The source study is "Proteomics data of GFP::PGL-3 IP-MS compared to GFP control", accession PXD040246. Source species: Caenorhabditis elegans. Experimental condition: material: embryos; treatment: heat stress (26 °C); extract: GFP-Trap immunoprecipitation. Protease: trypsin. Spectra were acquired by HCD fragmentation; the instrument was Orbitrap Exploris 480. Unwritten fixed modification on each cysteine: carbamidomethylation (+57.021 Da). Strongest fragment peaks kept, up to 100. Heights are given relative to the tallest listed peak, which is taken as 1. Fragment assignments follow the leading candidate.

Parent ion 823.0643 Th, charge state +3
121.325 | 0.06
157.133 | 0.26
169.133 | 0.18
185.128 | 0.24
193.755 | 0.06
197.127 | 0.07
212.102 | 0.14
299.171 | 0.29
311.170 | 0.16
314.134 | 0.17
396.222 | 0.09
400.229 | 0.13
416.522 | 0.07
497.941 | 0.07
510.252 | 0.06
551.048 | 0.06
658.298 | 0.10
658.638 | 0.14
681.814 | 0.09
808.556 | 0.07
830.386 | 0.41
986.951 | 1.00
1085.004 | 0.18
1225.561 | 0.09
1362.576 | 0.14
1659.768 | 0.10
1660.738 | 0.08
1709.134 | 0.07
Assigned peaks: y(3) +PQR at 400.229, y(14) at 1659.768, y(14)^2+ at 830.386, y(17)^2+ +PTD at 986.951, y(19)^2+ +PV at 1085.004, b(2) +AI at 185.128, b(3) +N at 299.171, b(4) +P at 396.222, a(2) at 157.133, internal PV-CO at 169.133, internal PV at 197.127, internal NP at 212.102, internal NPV at 311.170, internal PTD at 314.134, internal PVPTD at 510.252
Best match: AINPVPTDPSIHCGSVCVYPQR [90%]
Modifications: only the fixed ones
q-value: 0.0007
Protein match: Putative deoxyribose-phosphate aldolase (F09E5.3, Q19264)
Species: Caenorhabditis elegans
Precursor neutral mass: 2466.171 Da